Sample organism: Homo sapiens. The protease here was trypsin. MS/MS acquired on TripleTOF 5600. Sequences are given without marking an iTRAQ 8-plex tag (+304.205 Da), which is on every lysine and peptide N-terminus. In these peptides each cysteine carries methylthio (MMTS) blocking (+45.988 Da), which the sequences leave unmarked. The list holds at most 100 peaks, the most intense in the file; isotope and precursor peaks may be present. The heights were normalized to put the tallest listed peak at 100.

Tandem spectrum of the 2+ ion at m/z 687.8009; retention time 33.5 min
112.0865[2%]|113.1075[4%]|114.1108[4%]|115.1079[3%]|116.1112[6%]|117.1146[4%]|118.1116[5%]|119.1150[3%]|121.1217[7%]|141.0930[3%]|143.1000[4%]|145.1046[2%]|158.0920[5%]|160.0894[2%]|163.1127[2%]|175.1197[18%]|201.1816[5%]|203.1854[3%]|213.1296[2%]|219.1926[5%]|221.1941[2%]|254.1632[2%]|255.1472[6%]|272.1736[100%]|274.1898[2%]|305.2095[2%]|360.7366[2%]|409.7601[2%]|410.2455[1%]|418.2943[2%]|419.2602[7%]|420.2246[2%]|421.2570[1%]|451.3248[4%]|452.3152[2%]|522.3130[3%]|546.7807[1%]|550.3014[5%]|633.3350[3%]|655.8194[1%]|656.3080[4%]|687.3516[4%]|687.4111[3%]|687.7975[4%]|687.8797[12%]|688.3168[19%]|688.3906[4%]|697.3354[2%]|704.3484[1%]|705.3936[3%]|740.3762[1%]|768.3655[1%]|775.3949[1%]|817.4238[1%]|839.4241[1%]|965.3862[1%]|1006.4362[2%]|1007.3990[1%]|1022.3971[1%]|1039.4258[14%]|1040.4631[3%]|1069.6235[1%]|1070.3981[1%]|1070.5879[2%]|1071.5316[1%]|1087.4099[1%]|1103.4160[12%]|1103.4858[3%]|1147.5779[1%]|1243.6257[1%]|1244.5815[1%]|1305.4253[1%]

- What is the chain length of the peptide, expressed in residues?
  Number of residues: 9.

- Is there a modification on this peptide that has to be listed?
  Yes, it is modified: oxidation on M3.

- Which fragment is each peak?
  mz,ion
175.1197,y1 +R
272.1736,y2 +P
419.2602,b1 +N
550.3014,b2 +M
697.3354,b3 +M[Oxidation]
768.3655,b4 +A
839.4241,b5 +A
158.0920,y1-NH3
254.1632,y2-H2O
255.1472,y2-NH3
633.3350,b3-CH4SO
522.3130,a2
740.3762,a4
112.0865,imm(R-NH3)
113.1075,tag reporter
114.1108,tag reporter
115.1079,tag reporter
116.1112,tag reporter
117.1146,tag reporter
118.1116,tag reporter
119.1150,tag reporter
121.1217,tag reporter

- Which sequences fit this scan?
  NMM[Oxidation]AACDPR 98%